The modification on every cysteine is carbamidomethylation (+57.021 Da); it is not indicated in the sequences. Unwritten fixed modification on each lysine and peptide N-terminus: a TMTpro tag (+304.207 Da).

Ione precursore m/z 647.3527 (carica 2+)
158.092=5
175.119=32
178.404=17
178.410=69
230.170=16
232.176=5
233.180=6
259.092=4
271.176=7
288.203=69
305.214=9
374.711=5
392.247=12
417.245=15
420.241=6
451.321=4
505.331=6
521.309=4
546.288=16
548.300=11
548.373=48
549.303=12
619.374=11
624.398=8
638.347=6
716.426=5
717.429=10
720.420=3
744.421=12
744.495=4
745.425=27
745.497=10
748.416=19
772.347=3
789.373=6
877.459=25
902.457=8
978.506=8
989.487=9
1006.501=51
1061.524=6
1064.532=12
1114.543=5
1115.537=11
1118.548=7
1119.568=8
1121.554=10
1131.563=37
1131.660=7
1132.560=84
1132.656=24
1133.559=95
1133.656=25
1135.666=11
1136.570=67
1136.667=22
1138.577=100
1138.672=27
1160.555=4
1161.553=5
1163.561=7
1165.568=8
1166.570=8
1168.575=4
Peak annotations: 175.119 [y1 +R] | 288.203 [y2 +I] | 417.245 [y3 +E] | 546.288 [y4 +E] | 789.373 [y6 +NE] | 902.457 [y7 +L] | 392.247 [b1 +S] | 505.331 [b2 +L] | 619.374 [b3 +N] | 748.416 [b4 +E] | 877.459 [b5 +E] | 1006.501 [b6 +E] | 158.092 [y1-NH3] | 271.176 [y2-NH3] | 772.347 [y6-NH3] | 720.420 [a4] | 978.506 [a6] | 638.347 [prec-H2O^2] | 305.214 [whole tag]
Ranking:
1. SLNEEEIR: confident, 99%
Chemical formula: C48[13C]7H93N13[15N]2O20
Monoisotopic mass: 1292.6897 Da
Share of listed intensity explained: 26%
Order not fixed by the main ion series: none

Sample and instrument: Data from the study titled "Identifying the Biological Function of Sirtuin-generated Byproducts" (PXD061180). Sample: Homo sapiens. Recorded for this sample: strain: HCT116; material: cell lysate; extract: soluble fraction after 48-58 °C heat gradient; multiplexed treatments: water control, O-acetyl-ADP-ribose, ADP-ribose, nicotinamide, NAD, AMP (1 mM each). Protein digestion was performed with trypsin. MS/MS on Orbitrap Fusion Lumos, fragmentation by HCD.